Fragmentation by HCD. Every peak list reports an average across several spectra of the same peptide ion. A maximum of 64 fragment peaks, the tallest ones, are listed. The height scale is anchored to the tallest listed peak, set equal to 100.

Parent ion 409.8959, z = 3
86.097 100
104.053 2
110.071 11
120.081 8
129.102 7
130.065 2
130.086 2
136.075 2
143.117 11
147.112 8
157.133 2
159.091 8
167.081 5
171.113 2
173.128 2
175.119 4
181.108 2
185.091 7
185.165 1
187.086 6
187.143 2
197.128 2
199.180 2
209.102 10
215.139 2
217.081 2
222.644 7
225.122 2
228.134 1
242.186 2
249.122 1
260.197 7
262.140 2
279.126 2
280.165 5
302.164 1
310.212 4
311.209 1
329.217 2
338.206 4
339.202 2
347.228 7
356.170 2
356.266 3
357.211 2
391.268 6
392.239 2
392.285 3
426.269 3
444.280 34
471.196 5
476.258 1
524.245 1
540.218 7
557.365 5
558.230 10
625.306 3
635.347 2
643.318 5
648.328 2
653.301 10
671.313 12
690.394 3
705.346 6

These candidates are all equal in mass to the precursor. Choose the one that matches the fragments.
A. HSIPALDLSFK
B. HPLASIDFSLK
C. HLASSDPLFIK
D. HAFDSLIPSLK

D, which is HAFDSLIPSLK.

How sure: 99%
Explained peaks:
147.112: y1+
260.197: y2+
347.228: y3+
444.280: y4+
222.644: y4++
557.365: y5+
209.102: b2+
356.170: b3+
471.196: b4+
558.230: b5+
671.313: b6+
129.102: y1-H2O+
130.086: y1-NH3+
242.186: y2-H2O+
329.217: y3-H2O+
426.269: y4-H2O+
540.218: b5-H2O+
653.301: b6-H2O+
181.108: a2+
643.318: a6+
167.081: internal PS-H2O
185.091: internal PS
86.097: L/I immonium
110.071: H immonium
120.081: F immonium